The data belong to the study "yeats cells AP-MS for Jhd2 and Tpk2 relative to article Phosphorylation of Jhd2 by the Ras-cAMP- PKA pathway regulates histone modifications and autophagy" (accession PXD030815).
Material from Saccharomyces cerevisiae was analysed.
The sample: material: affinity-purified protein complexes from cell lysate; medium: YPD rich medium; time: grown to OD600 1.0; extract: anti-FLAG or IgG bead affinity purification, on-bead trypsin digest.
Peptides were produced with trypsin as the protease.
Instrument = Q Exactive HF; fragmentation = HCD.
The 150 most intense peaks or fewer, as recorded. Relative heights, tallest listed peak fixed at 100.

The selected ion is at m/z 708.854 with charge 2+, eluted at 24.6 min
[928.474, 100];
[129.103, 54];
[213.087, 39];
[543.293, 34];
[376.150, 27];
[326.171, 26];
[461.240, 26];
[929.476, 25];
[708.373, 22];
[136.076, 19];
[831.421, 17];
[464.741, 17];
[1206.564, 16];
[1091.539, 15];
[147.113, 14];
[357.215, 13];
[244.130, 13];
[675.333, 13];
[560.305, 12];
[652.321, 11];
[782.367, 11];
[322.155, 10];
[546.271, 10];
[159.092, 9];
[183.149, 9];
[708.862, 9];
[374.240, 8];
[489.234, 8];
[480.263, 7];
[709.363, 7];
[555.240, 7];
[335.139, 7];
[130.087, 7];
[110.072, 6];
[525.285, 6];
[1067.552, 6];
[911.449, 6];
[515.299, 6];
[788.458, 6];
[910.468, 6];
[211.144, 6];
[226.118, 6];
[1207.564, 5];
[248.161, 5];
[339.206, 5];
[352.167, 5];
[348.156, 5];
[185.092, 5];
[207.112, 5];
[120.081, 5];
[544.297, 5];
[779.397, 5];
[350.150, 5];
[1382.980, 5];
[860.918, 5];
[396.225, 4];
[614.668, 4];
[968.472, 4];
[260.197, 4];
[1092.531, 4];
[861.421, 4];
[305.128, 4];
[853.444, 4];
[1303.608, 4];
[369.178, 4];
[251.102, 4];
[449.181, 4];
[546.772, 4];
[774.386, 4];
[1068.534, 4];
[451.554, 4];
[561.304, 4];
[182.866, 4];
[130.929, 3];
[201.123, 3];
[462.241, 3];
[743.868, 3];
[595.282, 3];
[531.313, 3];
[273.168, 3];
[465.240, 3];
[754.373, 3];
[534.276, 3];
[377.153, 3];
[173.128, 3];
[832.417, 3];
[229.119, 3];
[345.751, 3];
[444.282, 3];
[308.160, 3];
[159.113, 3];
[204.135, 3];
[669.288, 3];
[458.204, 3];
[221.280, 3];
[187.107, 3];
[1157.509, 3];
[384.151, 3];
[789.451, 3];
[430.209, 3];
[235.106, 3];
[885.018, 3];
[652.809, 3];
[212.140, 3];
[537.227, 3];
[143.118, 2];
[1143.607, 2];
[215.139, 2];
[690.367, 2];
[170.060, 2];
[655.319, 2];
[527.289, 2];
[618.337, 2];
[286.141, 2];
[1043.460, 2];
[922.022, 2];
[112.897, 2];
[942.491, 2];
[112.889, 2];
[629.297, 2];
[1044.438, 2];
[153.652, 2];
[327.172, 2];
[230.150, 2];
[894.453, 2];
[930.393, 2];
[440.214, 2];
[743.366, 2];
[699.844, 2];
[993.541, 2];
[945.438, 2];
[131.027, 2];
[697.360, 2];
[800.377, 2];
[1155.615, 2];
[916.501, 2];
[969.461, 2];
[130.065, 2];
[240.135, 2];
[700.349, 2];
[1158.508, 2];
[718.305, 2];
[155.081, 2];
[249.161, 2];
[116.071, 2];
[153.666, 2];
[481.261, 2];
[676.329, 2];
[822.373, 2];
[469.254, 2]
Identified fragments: 147.113: y(1) +K; 260.197: y(2) +I; 374.240: y(3) +N; 560.305: y(5) +AD; 675.333: y(6) +D; 831.421: y(8) +GV; 928.474: y(9) +P; 464.741: y(9) 2+; 1091.539: y(10) +Y; 546.271: y(10) 2+; 1206.564: y(11) +D; 1303.608: y(12) +P; 211.144: b(2) +LP; 326.171: b(3) +D; 489.234: b(4) +Y; 1043.460: b(10); 1157.509: b(11) +N; 129.103: y(1)-H2O; 130.087: y(1)-NH3; 357.215: y(3)-NH3; 910.468: y(9)-H2O; 911.449: y(9)-NH3; 308.160: b(3)-H2O; 183.149: a(2); 461.240: a(4); 699.844: p-H2O 2+; 155.081: internal-PG; 185.092: internal-PD-CO; 213.087: internal-PD; 286.141: internal-VDA; 369.178: internal-PGVD; 376.150: internal-PDY; 440.214: internal-PGVDA; 555.240: internal-PGVDAD; 629.297: internal-PDYPGV; 136.076: imm(Y); 327.172: b(3) iso1; 377.153: internal-PDY iso1; 462.241: a(4) iso1; 465.240: y(9) 2+ iso1; 546.772: y(10) 2+ iso1; 561.304: y(5) iso1; 700.349: p-H2O 2+ iso1; 832.417: y(8) iso1; 929.476: y(9) iso1; 1158.508: b(11) iso1; 1207.564: y(11) iso1
Peptide: LPDYPGVDADNIK (confidence 99%)
Theoretical neutral mass: 1415.6933 Da; Explained intensity: 57%; Backbone bonds with an ion: 10 of 12; From protein: Heat shock protein 26 (HSP26, P15992); Organism: Saccharomyces cerevisiae; Observed mass: 1415.693 Da; Order taken from the database: G6-V7, A9-D10